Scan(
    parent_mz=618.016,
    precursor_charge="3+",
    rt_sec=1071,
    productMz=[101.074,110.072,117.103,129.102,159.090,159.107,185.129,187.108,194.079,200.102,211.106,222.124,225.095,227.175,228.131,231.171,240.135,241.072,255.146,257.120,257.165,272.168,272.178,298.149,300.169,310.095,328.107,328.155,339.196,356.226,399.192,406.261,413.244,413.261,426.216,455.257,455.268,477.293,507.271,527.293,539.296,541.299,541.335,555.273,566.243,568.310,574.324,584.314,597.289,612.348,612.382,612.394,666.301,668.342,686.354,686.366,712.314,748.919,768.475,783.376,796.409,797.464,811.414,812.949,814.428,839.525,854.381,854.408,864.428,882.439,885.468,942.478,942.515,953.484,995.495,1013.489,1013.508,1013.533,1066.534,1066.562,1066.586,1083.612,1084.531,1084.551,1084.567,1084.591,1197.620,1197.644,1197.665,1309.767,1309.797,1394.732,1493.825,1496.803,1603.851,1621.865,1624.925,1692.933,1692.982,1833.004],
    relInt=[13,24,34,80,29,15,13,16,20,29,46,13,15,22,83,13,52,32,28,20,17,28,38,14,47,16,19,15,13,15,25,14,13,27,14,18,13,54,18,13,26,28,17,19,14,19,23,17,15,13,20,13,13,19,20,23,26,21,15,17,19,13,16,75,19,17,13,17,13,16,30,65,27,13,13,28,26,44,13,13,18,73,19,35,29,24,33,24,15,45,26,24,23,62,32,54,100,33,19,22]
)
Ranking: {"VQKWLLAAGAQKCHSVI": "99%"}
Modifications: none | Elemental formula: C84H138N24O21S | From protein: Tripeptidyl-peptidase 1 (TPP1, O14773) | Organism: Homo sapiens
Fragment matches: 101.074 immonium Q; 110.072 immonium H; 159.090 immonium W; 200.102 int. AAG; 211.106 b2-NH3; 228.131 b2; 231.171 y2; 257.120 int. GAQ; 310.095 int. CHS-H2O; 328.107 int. CHS; 339.196 b3-NH3; 356.226 b3; 399.192 y7-NH3 2+; 413.261 int. WLL; 455.257 y4; 507.271 y10 2+; 612.348 precursor-NH3 3+; 668.342 y6-H2O; 686.366 y6; 748.919 y14 2+; 768.475 b6; 796.409 y7-H2O; 811.414 b15 2+; 812.949 y15 2+; 814.428 y7; 839.525 b7; 885.468 y8; 942.478 y9; 995.495 y10-H2O; 1013.508 y10; 1066.534 y11-H2O; 1084.551 y11; 1197.644 y12; 1496.803 y14; 1603.851 b15-H2O; 1621.865 b15; 1624.925 y15

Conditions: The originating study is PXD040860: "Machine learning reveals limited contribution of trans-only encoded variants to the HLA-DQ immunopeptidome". Sample species: Homo sapiens. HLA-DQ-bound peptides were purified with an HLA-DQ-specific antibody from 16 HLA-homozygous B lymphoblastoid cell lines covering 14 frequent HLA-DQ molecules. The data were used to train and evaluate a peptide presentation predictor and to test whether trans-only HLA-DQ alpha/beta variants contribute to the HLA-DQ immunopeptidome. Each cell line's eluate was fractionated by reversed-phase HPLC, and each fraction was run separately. Conditions of this sample: run type: fraction series; strain: IHW09013; material: HLA-homozygous B lymphoblastoid cells; medium: RPMI with 15% fetal bovine serum and sodium pyruvate; extract: HLA-DQ-bound peptides (SPVL3 antibody affinity eluate); fraction: RP-HPLC fraction 22. Peptides analyzed as is, no protease digest. Instrument | TripleTOF 5600.